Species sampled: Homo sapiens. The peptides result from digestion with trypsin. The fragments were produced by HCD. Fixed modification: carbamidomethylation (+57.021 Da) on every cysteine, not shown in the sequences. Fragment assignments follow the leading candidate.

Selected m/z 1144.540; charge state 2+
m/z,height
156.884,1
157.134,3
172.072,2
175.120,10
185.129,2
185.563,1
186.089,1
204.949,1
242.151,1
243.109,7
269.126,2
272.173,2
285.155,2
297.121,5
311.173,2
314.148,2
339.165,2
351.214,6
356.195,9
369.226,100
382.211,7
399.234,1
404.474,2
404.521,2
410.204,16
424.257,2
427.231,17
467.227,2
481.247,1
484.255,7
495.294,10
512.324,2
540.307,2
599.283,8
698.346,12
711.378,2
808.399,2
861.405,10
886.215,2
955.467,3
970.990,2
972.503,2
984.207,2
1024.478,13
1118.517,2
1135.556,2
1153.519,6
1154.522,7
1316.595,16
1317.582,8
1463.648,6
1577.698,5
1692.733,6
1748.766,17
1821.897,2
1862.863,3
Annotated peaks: 175.12 y1, 272.17 y2, 369.23 y3, 484.26 y4, 599.28 y5, 698.35 y6, 861.41 y7, 1024.48 y8, 1153.52 y9, 1316.60 y10, 1463.65 y11, 1577.70 y12, 1748.77 y14, 972.50 b8, 351.21 y3-H2O, 467.23 y4-NH3, 157.13 internal AL-CO, 172.07 internal GN, 185.13 internal AL, 242.15 internal ALG, 285.16 internal LGN, 356.20 internal ALGN, 1154.52 y9 M+1
Best hit: [Carbamyl]-RRALGNNFYEYYVDDPPR (0.90)
Mods: carbamylation on the N-terminus; Calculated monoisotopic mass: 2287.0770 Da; Source protein: GTP cyclohydrolase 1 feedback regulatory protein (GCHFR, P30047); Protein positions: 37-54; Measured neutral mass: 2287.065 Da; Order taken from the database: R1-L4, G5-N6